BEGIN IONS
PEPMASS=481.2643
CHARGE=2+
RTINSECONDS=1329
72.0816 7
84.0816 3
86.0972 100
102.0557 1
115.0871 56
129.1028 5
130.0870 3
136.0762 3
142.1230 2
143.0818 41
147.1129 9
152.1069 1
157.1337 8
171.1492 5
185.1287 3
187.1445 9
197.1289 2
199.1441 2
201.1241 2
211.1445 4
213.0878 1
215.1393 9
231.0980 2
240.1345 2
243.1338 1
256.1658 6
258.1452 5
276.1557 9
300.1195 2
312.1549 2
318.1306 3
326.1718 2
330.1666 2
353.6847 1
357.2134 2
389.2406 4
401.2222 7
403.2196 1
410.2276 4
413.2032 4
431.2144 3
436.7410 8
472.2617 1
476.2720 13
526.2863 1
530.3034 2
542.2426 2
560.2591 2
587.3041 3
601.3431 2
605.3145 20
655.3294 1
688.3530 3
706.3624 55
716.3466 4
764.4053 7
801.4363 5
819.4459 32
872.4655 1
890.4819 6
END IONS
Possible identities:
#1 AALTESLEK (99%)
Modified residues: none; Molecular formula: C41H72N10O16; Monoisotopic mass: 960.5128 Da; Error: +1.3 ppm; Bonds covered: 8 of 8; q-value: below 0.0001; Protein's organism: Photorhabdus laumondii; Precursor neutral mass: 960.514 Da
Fragment annotation: [(84.08, "imm. K-NH3"), (86.10, "imm. L/I"), (102.06, "imm. E"), (115.09, "a2"), (129.10, "y1-H2O"), (130.09, "y1-NH3"), (143.08, "b2"), (147.11, "y1"), (157.13, "int AL-CO"), (185.13, "int AL"), (187.14, "int LT-CO"), (197.13, "int LT-H2O"), (201.12, "int SL"), (213.09, "int TE-H2O"), (215.14, "int LT"), (231.10, "int TE"), (243.13, "int LE"), (256.17, "b3"), (258.15, "y2-H2O"), (276.16, "y2"), (300.12, "int TES-H2O"), (312.15, "int ESL-H2O"), (318.13, "int TES"), (330.17, "int ESL"), (353.68, "y6++"), (357.21, "b4"), (389.24, "y3"), (401.22, "y7-H2O++"), (410.23, "y7++"), (431.21, "int LTES"), (436.74, "y8-H2O++"), (472.26, "precursor-H2O++"), (476.27, "y4"), (587.30, "y5-H2O"), (605.31, "y5"), (688.35, "y6-H2O"), (706.36, "y6"), (801.44, "y7-H2O"), (819.45, "y7"), (872.47, "y8-H2O"), (890.48, "y8")]

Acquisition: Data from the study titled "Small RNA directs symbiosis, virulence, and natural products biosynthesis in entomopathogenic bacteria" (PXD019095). Sample origin: Photorhabdus laumondii. Digested with trypsin. Which instrument? Q Exactive.